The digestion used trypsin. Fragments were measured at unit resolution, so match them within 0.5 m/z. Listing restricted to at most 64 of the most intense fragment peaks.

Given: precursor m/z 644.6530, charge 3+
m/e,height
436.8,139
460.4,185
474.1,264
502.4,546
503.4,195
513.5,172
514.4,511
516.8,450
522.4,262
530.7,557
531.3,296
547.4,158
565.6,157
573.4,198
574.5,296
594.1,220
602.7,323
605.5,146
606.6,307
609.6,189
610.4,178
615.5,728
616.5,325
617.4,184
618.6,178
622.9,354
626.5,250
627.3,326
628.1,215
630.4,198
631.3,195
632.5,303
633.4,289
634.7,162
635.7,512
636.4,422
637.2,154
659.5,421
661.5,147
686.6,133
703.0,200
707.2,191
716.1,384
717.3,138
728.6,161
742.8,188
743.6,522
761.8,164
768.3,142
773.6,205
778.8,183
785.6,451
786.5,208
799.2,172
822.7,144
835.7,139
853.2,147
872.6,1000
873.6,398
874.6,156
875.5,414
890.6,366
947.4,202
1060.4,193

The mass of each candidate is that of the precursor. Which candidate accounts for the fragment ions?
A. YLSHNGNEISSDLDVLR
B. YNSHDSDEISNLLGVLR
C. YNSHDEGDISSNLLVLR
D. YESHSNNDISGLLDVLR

It's D: YESHSNNDISGLLDVLR. Matches (b and y ions) = 10 for A, 8 for B, 8 for C and 17 for D.

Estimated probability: 99%
Marked peaks:
436.8	y8(2+)
502.4	y4
503.4	y4 isotope
530.7	b9(2+)
574.5	b10(2+)
602.7	b11(2+)
615.5	y5
616.5	y5 isotope
659.5	b12(2+)
716.1	b13(2+)
728.6	y6
773.6	b14(2+)
785.6	y7
786.5	y7 isotope
872.6	y8
873.6	y8 isotope
947.4	b8
1060.4	b9